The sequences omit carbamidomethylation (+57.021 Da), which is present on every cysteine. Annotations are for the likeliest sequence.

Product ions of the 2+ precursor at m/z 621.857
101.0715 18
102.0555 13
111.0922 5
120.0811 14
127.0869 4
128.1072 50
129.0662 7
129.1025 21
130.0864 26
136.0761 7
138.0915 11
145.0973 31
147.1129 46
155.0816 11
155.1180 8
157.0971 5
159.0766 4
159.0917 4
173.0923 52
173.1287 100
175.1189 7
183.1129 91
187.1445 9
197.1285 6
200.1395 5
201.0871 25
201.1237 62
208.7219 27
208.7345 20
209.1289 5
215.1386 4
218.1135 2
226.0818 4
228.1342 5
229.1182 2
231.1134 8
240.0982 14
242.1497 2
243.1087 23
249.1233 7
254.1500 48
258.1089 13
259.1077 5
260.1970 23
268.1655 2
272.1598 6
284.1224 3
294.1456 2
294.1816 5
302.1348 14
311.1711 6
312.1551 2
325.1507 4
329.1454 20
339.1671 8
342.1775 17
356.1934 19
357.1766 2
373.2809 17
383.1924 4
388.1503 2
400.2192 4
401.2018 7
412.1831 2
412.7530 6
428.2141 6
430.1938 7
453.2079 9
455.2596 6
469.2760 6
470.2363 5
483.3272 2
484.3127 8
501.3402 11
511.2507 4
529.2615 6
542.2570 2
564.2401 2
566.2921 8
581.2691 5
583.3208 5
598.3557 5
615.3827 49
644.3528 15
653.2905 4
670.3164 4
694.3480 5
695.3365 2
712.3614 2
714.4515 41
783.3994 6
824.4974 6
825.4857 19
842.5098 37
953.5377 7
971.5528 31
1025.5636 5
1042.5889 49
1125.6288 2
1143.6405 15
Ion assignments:
imm(Q) 101.0715
imm(E) 102.0555
y1-H2O 129.1025
y1-NH3 130.0864
int(TA-CO) 145.0973
y1 147.1129
int(TA-H2O) 155.0816
int(TA) 173.0923
a2 173.1287
b2-H2O 183.1129
int(QV-CO) 200.1395
int(AE) 201.0871
b2 201.1237
int(QV) 228.1342
int(EQ-H2O) 240.0982
int(QL) 242.1497
int(NQ) 243.1087
b3-H2O 254.1500
int(EQ) 258.1089
y2 260.1970
b3 272.1598
int(TAE-H2O) 284.1224
int(TAE) 302.1348
int(AEQ) 329.1454
int(EQV-H2O) 339.1671
int(QVN) 342.1775
int(NQL) 356.1934
int(EQV) 357.1766
y3 373.2809
b4-H2O 383.1924
b4 401.2018
int(AEQV) 428.2141
int(TAEQ) 430.1938
int(VNQL) 455.2596
int(NQLL) 469.2760
int(QVNQ) 470.2363
y4-H2O 483.3272
y4-NH3 484.3127
y4 501.3402
b5-H2O 511.2507
b5 529.2615
y5-NH3 598.3557
y5 615.3827
y6 714.4515
y7-NH3 825.4857
y7 842.5098
y8-H2O 953.5377
y8 971.5528
y9-NH3 1025.5636
y9 1042.5889
y10-H2O 1125.6288
y10 1143.6405
First choice: VTAEQVNQLLK
Confidence: 99%
Formula: C54H95N15O18 | Theoretical neutral mass: 1241.6980 Da | Share of listed intensity explained: 76% | Backbone bonds with an ion: 10 of 10 | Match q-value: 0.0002 | Order not fixed by the main ion series: none

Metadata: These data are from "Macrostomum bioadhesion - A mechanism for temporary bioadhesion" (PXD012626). Sample: Macrostomum lignano. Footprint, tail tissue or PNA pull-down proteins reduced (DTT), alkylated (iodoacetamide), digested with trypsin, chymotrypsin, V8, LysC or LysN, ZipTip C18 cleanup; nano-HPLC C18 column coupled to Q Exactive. The protease used was trypsin. The measurements used Q Exactive as the mass spectrometer and HCD for fragmentation.